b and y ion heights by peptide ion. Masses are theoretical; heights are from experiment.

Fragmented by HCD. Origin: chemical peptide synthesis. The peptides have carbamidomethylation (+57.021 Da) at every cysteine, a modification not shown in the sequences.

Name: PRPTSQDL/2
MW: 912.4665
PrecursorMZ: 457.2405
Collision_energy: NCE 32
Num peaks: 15
132.102 509 y1+
226.634 30 b4++
247.129 410 y2+
254.161 999 b2+
270.150 70 b5++
334.180 140 b6++
351.214 20 b3+
375.187 20 y3+
391.693 360 b7++
452.262 280 b4+
539.294 410 b5+
660.320 80 y6+
667.352 619 b6+
782.379 899 b7+
816.421 50 y7+

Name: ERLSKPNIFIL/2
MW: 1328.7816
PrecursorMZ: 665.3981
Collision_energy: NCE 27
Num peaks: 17
132.102 20 y1+
245.186 100 y2+
286.151 40 b2+
392.254 20 y3+
399.235 30 b3+
413.233 30 b7++
469.775 270 b8++
486.267 80 b4+
543.309 789 b9++
599.851 999 b10++
600.877 100 y10++
614.362 250 b5+
716.434 60 y6+
825.458 90 b7+
938.542 160 b8+
1044.645 20 y9+
1085.610 130 b9+

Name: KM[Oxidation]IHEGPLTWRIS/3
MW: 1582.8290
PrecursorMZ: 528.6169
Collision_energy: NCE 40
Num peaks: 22
106.050 60 y1+
110.071 350 imm H
195.114 50 b3++
219.134 20 y2+
263.644 110 b4++
276.138 40 b2+
328.165 90 b5++
356.676 200 b6++
375.235 150 y3+
389.222 40 b3+
405.202 90 b7++
436.753 40 y7++
526.281 200 b4+
561.314 470 y4+
598.315 80 y10++
662.362 999 y5+
712.345 120 b6+
775.446 390 y6+
872.499 220 y7+
929.520 270 y8+
1058.563 100 y9+
1195.622 20 y10+

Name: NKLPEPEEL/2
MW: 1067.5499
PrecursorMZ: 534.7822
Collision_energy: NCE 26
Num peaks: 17
132.102 390 y1+
261.145 220 y2+
340.192 160 b6++
356.229 719 b3+
390.187 40 y3+
404.714 120 b7++
453.282 100 b4+
469.235 390 b8++
487.240 999 y4+
582.325 969 b5+
616.282 50 y5+
679.377 40 b6+
713.335 480 y6+
808.420 719 b7+
826.419 370 y7+
937.463 500 b8+
954.514 40 y8+

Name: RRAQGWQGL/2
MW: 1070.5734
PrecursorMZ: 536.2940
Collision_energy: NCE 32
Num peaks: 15
132.102 397 y1+
159.095 529 imm W
189.123 500 y2+
256.656 73 b4++
285.167 118 b5++
313.210 118 b2+
317.182 176 y3+
378.207 411 b6++
384.247 118 b3+
442.236 999 b7++
470.747 529 b8++
512.305 73 b4+
569.327 118 b5+
755.406 147 b6+
915.480 103 y8+

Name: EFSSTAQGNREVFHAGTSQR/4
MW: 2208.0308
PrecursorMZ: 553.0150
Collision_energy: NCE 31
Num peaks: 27
175.119 40 y1+
277.118 60 b2+
378.691 310 y7++
390.210 30 y3+
452.225 80 y8++
486.911 170 y13+++
491.257 60 y4+
501.759 50 y9++
529.598 230 y14+++
539.749 30 b10++
548.279 509 y5+
553.277 939 y15+++
566.281 10 y10++
586.959 749 y16+++
615.970 629 y17+++
619.316 639 y6+
644.331 40 y11++
644.981 999 y18+++
694.003 60 y19+++
701.353 10 y12++
729.863 210 y13++
756.375 170 y7+
793.893 180 y14++
829.411 140 y15++
879.935 80 y16++
903.443 80 y8+
1002.512 10 y9+